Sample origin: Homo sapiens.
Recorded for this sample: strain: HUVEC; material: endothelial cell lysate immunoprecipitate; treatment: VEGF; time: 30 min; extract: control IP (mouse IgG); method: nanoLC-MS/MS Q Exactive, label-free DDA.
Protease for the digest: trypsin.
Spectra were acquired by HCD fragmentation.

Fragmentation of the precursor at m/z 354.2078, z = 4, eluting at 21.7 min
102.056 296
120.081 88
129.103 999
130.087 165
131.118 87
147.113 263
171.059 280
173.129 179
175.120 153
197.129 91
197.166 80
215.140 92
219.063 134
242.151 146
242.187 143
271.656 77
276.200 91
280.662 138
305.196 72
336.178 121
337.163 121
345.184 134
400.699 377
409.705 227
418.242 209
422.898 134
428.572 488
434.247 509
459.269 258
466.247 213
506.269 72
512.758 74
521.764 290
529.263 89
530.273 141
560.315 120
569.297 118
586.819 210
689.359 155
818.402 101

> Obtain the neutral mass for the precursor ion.
Using (m/z − 1.00728) × 4, the mass is 1412.802 Da.

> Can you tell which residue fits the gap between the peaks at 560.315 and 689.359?
The separation is 129.044, consistent with glutamate (E) at residue mass 129.043.

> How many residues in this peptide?
The peptide is 11 residues long.

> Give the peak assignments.
147.11	y1 +K
560.32	y4 +ERQ
280.66	y4 2+
689.36	y5 +E
345.18	y5 2+
818.40	y6 +E
409.71	y6 2+
466.25	y7 2+ +L
530.27	y8 2+ +Q
586.82	y9 2+ +L
434.25	y10 3+ +K
242.19	b2 +LK
129.10	y1-H2O
130.09	y1-NH3
271.66	y4-H2O 2+
336.18	y5-H2O 2+
400.70	y6-H2O 2+
521.76	y8-NH3 2+
242.15	LQ internal
102.06	immonium E

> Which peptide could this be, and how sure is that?
  LKLQLEEERQK, very strong

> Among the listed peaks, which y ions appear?
y1, y4, y5, y6, y7, y8, y9 and y10.

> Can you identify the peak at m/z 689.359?
The identity of the m/z 689.359 peak is y5: the last 5 residues (EERQK), charge 1+.